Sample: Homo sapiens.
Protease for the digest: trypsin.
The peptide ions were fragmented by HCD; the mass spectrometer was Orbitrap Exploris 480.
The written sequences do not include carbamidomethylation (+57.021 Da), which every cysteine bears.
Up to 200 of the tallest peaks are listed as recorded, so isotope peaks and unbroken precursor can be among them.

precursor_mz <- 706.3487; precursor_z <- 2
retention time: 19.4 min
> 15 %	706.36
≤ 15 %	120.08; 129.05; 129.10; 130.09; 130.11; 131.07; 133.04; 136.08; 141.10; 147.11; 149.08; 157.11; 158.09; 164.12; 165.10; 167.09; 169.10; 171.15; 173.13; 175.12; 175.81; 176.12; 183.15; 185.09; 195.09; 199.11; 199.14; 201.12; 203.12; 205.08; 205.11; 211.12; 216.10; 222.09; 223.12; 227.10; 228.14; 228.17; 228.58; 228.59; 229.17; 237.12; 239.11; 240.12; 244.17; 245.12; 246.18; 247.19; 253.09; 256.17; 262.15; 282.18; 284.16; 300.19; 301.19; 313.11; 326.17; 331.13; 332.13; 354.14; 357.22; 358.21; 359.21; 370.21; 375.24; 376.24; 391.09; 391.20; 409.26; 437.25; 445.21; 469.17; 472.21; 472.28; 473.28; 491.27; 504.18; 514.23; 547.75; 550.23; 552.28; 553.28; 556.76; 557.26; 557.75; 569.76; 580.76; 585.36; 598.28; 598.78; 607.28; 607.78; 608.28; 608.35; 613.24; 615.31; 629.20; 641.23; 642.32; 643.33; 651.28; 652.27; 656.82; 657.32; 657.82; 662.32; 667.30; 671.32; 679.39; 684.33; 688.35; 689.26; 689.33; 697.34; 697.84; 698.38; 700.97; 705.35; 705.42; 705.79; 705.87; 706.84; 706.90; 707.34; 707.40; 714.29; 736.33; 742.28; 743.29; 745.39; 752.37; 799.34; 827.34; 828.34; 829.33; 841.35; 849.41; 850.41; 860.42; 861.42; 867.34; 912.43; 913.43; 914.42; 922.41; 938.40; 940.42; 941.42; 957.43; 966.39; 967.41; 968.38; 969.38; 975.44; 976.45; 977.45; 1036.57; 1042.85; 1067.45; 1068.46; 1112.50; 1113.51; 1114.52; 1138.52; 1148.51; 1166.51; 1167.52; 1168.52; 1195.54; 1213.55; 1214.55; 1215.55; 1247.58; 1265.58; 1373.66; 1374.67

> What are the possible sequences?
VVTHDDCIPEVK
Confidence: 0.99
Runners-up: n/a

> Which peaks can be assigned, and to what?
| m/z | ion |
|---|---|
| 129.10 | y1-H2O |
| 130.09 | y1-NH3 |
| 130.11 | y1-H2O M+1 |
| 133.04 | Imm-C(cam) |
| 147.11 | y1 |
| 171.15 | a2 |
| 173.13 | internal VT-CO |
| 199.11 | internal PE-CO |
| 199.14 | b2 |
| 201.12 | internal VT |
| 211.12 | internal TH-CO |
| 227.10 | internal PE |
| 228.17 | y2-H2O |
| 229.17 | y2-H2O M+1 |
| 239.11 | internal TH |
| 240.12 | internal TH M+1 |
| 246.18 | y2 |
| 247.19 | y2 M+1 |
| 253.09 | internal HD |
| 282.18 | b3-H2O |
| 300.19 | b3 |
| 326.17 | internal PEV |
| 354.14 | internal THD |
| 357.22 | y3-H2O |
| 391.09 | internal DDC |
| 409.26 | a4 |
| 437.25 | b4 |
| 469.17 | internal THDD |
| 472.28 | y4 |
| 473.28 | y4 M+1 |
| 504.18 | internal DDCI |
| 547.75 | y9-H2O 2+ |
| 552.28 | b5 |
| 553.28 | b5 M+1 |
| 556.76 | y9 2+ |
| 557.26 | y9 2+ M+1 |
| 557.75 | y9 2+ M+2 |
| 585.36 | y5 |
| 598.28 | y10-H2O 2+ |
| 598.78 | y10-H2O 2+ M+1 |
| 607.28 | y10 2+ |
| 607.78 | y10 2+ M+1 |
| 608.28 | y10 2+ M+2 |
| 656.82 | y11 2+ |
| 657.32 | y11 2+ M+1 |
| 657.82 | y11 2+ M+2 |
| 667.30 | b6 |
| 697.34 | parent-H2O 2+ |
| 697.84 | parent-H2O 2+ M+1 |
| 745.39 | y6 |
| 799.34 | a7 |
| 827.34 | b7 |
| 828.34 | b7 M+1 |
| 829.33 | b7 M+2 |
| 860.42 | y7 |
| 861.42 | y7 M+1 |
| 912.43 | a8 |
| 913.43 | a8 M+1 |
| 922.41 | b8-H2O |
| 940.42 | b8 |
| 941.42 | b8 M+1 |
| 957.43 | y8-H2O |
| 975.44 | y8 |
| 976.45 | y8 M+1 |
| 977.45 | y8 M+2 |
| 1112.50 | y9 |
| 1113.51 | y9 M+1 |
| 1114.52 | y9 M+2 |
| 1138.52 | a10 |
| 1148.51 | b10-H2O |
| 1166.51 | b10 |
| 1167.52 | b10 M+1 |
| 1168.52 | b10 M+2 |
| 1195.54 | y10-H2O |
| 1213.55 | y10 |
| 1214.55 | y10 M+1 |
| 1215.55 | y10 M+2 |
| 1247.58 | b11-H2O |
| 1265.58 | b11 |

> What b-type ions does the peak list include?
b2, b3, b4, b5, b6, b7, b8, b10 and b11.

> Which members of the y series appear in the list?
y1, y2, y4, y5, y6, y7, y8, y9, y10 and y11.

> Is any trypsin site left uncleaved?
There are none.